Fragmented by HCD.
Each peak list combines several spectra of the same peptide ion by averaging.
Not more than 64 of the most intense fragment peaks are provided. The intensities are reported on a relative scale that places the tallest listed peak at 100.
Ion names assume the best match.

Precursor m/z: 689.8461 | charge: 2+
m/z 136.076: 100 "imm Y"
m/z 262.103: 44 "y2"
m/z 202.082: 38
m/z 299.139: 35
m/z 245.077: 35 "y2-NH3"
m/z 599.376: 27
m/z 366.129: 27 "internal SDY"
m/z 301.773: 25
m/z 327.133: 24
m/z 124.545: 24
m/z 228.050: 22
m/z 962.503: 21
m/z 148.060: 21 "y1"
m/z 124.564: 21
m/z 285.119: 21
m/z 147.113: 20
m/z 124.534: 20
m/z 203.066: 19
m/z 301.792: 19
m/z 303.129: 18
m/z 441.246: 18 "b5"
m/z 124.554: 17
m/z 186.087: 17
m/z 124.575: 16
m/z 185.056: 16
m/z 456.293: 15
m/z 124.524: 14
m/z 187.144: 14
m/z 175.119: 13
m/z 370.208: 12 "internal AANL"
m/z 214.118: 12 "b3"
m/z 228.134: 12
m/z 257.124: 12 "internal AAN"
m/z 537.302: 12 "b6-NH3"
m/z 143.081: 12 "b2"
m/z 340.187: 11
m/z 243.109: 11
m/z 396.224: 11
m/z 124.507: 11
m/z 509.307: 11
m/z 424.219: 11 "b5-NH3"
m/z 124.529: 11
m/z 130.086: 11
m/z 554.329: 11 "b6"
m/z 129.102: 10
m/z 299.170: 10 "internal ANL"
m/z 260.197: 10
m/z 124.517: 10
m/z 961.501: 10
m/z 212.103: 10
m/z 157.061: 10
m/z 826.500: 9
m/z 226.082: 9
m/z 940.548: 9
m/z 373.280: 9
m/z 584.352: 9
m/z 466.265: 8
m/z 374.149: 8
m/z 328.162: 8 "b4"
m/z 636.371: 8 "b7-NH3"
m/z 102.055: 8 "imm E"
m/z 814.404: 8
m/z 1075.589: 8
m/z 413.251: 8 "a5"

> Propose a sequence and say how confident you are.
AAANLLVSDYVNE
Est. probability: 99%

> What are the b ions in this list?
b2, b3, b4, b5 and b6.

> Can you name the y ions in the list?
y1 and y2.

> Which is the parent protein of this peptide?
UPF0253 protein YaeP (yaeP, P0A8K5), residues 54 to 66.

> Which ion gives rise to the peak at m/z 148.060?
m/z 148.060 = y1; the last residue (E), charge 1+.